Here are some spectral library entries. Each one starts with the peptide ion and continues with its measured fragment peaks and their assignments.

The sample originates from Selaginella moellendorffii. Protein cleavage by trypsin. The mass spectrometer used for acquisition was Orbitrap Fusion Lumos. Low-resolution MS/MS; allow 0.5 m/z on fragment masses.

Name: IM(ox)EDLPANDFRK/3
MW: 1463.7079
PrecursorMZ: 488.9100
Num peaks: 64
261.2 74 b2
272.3 75
284.2 80
335.2 77
386.7 55
395.2 79
397.2 181
400.5 204
409.2 166
430.3 58
431.9 82
432.9 73
437.2 99
445.2 67
451.5 131
456.5 175
458.4 54
460.6 72
465.6 139
467.8 417
468.7 111
470.2 162
471.2 311
472.0 82
473.2 69
476.1 83
477.1 154
479.6 538
480.5 596 y8++
481.5 117
482.8 244
534.4 162
535.4 89
538.7 75
539.5 68
545.4 62
565.8 52
566.5 52
579.5 160
581.3 69
594.0 102
595.2 119
600.1 468
601.0 80
602.2 114
603.0 999 y10++
603.9 82
615.8 61
618.5 67 b5
644.4 71
647.5 87
659.7 68
660.5 113
676.6 471 y11++
679.6 64
680.5 56
681.5 186
682.5 89
683.4 62
692.6 76
704.7 95
747.6 88
749.5 84
847.7 57
How sure: 98%

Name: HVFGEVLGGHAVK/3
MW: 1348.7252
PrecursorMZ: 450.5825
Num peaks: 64
207.2 220
235.1 242
284.9 42 y6++
306.2 150
307.3 42
338.3 63
341.4 120 y7++
357.1 108
369.8 56
377.3 45
391.1 37
400.5 37
402.6 37
405.3 167 y12+++
406.4 52
415.0 47
422.5 39
432.1 62
433.2 135
434.3 51
438.3 77
439.2 44
440.2 45
441.1 928
442.1 832
442.9 56
495.4 400
496.4 66
511.5 55 y5
514.5 36
515.5 46
523.1 55
533.7 45
552.6 115
557.4 44
558.0 76
566.7 47
567.6 50
568.5 447 y6
569.4 132 y6 isotope
570.4 155 b5
571.3 77 b5 isotope
594.5 238
595.4 94
602.7 112 b12++
607.2 76
613.5 98
624.2 39
639.6 95
665.5 999
666.4 410
667.5 88
669.5 416 b6
670.5 163 b6 isotope
673.6 50
681.6 108 y7
682.5 104
683.6 95
684.5 163
685.6 38
699.6 44
712.6 45
731.6 98
788.6 52
How sure: 99%

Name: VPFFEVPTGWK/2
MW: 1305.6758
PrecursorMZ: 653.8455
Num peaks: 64
245.3 22
276.2 23
344.3 26
363.3 68
392.4 34
411.4 85
431.4 19
434.3 31
463.4 26 a4
485.0 136
488.5 28
491.4 31
521.4 28
541.6 24
556.0 53 y9++
562.2 104
587.7 24
588.5 186 y5
589.5 50 y5 isotope
592.0 74
604.7 999 y10++
605.7 117
620.5 81 b5
621.5 23 b5 isotope
625.2 36
633.7 40
636.6 208
638.0 33
642.7 708
644.2 20
644.9 20
677.6 23
687.6 112 y6
688.5 36 y6 isotope
691.6 28 a6
713.5 23
719.5 61 b6
720.6 21 b6 isotope
734.5 54
755.7 72
757.2 99
761.7 20
791.3 193
792.2 22
816.7 275 y7 or b7
817.7 80
821.6 86
822.7 23
830.8 170
831.7 22
834.8 146
876.4 39
887.3 103
963.7 277 y8
964.7 161 y8 isotope
968.6 35
975.7 84
976.7 42
1110.8 294 y9
1111.8 154 y9 isotope
1122.8 54
1123.8 37
1160.8 27 b10
1207.8 26 y10
How sure: 99%

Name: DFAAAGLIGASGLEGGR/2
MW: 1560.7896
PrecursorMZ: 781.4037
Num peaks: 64
289.3 56 y3
418.3 85 y4
476.4 48 b5
531.5 62 y5
533.5 52 b6
588.5 383 y6
589.5 57 y6 isotope
616.2 189
618.6 36 a7
628.5 37 b7-H2O
641.5 72
646.5 325 b7
647.4 95 b7 isotope
650.5 38 y15++
675.5 338 y7
676.6 64 y7 isotope
680.2 176
680.9 56
681.6 147
712.6 41
719.6 142
731.6 47 a8
741.6 68 b8-H2O
746.6 269 y8
747.5 76 y8 isotope
754.6 64
755.9 44
758.9 44
759.6 598 b8
760.6 192 b8 isotope
763.8 145
772.7 182 p-H2O++
790.6 167
791.6 49
795.3 40
798.6 56 b9-H2O
803.6 999 y9
804.5 246 y9 isotope
816.6 190 b9
817.6 60 b9 isotope
869.8 44 b10-H2O
887.7 251 b10
888.6 84 b10 isotope
889.7 95
916.7 432 y10
917.7 128 y10 isotope
956.7 61 b11-H2O
974.6 315 b11
975.6 107 b11 isotope
997.3 44
1013.8 44 b12-H2O
1019.9 98
1020.7 113
1021.5 92
1029.8 73 y11
1086.8 244 y12
1087.8 79 y12 isotope
1144.8 130 b13
1145.8 48 b13 isotope
1157.9 87 y13
1158.9 38 y13 isotope
1230.9 53
1273.9 140 b14
1274.9 61 b14 isotope
How sure: 99%

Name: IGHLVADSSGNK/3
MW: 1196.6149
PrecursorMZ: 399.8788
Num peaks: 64
129.0 62
233.2 60
235.2 87
246.7 116
255.1 270
256.4 78
260.8 123 b5++
273.3 112
282.3 92
295.8 63
299.3 201
304.3 82 y6++
312.1 250
318.2 97 y3
319.5 91
330.8 76
333.2 71
340.0 252 y7++
343.5 112
344.5 82
353.9 297 b7++
363.0 62
374.5 110
375.5 447
376.4 66
378.6 89
382.4 329
383.6 116
385.6 72
388.1 626
390.1 132
391.5 195
393.8 999
394.4 456
418.5 73
439.5 80
440.3 76
447.4 173
449.4 78
458.6 101
460.5 66
467.7 356
468.4 71
478.3 120
483.1 79
483.9 86
492.5 230 y5 or a5
493.5 74
499.4 137
500.3 187
518.5 76
520.4 122 b5
521.5 70
525.8 124
534.8 76
539.5 84
543.0 145 y11++
591.9 71
607.5 197 y6
608.5 94 y6 isotope
660.4 81
661.6 72
678.6 108
679.6 70
How sure: 90%